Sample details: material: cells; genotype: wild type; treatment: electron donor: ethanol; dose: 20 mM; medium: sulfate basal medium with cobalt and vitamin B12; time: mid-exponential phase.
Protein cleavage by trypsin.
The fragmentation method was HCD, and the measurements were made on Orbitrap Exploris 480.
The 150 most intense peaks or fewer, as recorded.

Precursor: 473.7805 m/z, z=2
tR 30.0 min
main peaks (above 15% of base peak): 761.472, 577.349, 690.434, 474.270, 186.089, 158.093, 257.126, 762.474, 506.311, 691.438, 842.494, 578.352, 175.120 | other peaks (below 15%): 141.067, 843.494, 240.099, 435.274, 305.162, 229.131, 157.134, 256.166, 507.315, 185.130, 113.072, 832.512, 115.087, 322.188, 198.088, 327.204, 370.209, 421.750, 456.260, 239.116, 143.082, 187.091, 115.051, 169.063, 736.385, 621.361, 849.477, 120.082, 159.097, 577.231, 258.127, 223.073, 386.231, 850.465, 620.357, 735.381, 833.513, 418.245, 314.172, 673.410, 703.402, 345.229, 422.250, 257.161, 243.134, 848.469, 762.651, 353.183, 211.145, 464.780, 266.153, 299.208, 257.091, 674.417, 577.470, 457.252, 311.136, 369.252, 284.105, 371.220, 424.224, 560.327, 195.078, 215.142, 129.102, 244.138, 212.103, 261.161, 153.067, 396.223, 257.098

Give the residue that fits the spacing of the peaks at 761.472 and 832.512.
gap=71.040; residue=alanine (A); residue mass=71.037

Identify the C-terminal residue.
Arginine (R)

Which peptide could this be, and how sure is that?
  NAALAAIFR, very strong, 99%

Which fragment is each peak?
120.082 -> imm. F, 157.134 -> internal AL-CO, 158.093 -> a(2), 159.097 -> a(2) iso1, 169.063 -> b(2)-NH3, 175.120 -> y(1), 185.130 -> internal AL, 186.089 -> b(2), 187.091 -> b(2) iso1, 229.131 -> a(3), 239.116 -> b(3)-H2O, 240.099 -> b(3)-NH3, 257.126 -> b(3), 258.127 -> b(3) iso1, 261.161 -> internal IF, 305.162 -> y(2)-NH3, 322.188 -> y(2), 327.204 -> internal AALA, 353.183 -> b(4)-NH3, 369.252 -> internal LAAI, 370.209 -> b(4), 418.245 -> y(3)-NH3, 424.224 -> b(5)-NH3, 435.274 -> y(3), 506.311 -> y(4), 507.315 -> y(4) iso1, 560.327 -> y(5)-NH3, 577.349 -> y(5), 578.352 -> y(5) iso1, 673.410 -> y(6)-NH3, 674.417 -> y(6)-NH3 iso1, 690.434 -> y(6), 691.438 -> y(6) iso1, 761.472 -> y(7), 762.474 -> y(7) iso1, 832.512 -> y(8), 833.513 -> y(8) iso1
Likely co-fragmented peptide: AALEALLDYGRPK (3+), giving 143.082 -> b(2), 256.166 -> b(3), 620.357 -> y(5), 735.381 -> y(6), 848.469 -> y(7)